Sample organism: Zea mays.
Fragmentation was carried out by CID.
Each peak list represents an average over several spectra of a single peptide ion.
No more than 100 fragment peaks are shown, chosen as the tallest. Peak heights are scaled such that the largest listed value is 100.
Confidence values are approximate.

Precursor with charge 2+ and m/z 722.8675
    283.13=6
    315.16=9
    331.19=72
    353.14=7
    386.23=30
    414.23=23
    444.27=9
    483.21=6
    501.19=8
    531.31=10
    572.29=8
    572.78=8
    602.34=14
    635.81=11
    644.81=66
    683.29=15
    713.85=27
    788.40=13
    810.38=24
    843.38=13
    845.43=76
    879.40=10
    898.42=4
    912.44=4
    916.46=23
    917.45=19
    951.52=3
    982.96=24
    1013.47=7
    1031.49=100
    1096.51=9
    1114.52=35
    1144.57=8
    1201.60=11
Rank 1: GVSGLN(+0.98)AGN(+0.98)AASIPSK
P(correct): 99%
Competing matches: none
Mods: deamidation on N6 and deamidation on N9
Chemical formula: C60H101N17O24
Theoretical neutral mass: 1443.7205 Da
Share of listed intensity explained: 83%
Bond coverage: 11 of 15
Residues the ladder does not order: G1-V2, N9-A10, P14-K16
Peak annotations:
m/z 1031.49: y11
m/z 845.43: y9
m/z 331.19: y3
m/z 644.81: y14(2+)
m/z 1114.52: b13
m/z 386.23: a5
m/z 713.85: precursor-H2O(2+)
m/z 414.23: b5
m/z 916.46: y10
m/z 917.45: y10 isotope
m/z 602.34: y6
m/z 788.40: y8
m/z 843.38: b10
m/z 635.81: y14-H2O(2+)
m/z 1201.60: y13
m/z 531.31: y5
m/z 1096.51: b13-H2O
m/z 444.27: y4
m/z 572.78: y12(2+)
m/z 1144.57: y12
m/z 1013.47: y11-H2O
m/z 283.13: b4-H2O